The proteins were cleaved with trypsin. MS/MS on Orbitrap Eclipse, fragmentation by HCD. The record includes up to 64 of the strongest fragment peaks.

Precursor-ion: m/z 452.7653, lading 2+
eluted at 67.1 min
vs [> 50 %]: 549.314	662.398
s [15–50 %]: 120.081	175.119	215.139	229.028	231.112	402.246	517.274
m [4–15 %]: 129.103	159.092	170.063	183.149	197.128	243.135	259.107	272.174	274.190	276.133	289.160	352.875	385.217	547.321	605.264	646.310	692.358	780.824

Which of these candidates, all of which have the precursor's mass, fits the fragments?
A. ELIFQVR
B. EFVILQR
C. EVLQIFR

Best fit: A

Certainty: very strong, 99%
Assignments: 120.081 is F immonium; 175.119 is y(1); 215.139 is a(2); 243.135 is b(2); 274.190 is y(2); 276.133 is FQ internal; 385.217 is y(3)-NH3; 402.246 is y(3); 549.314 is y(4); 662.398 is y(5)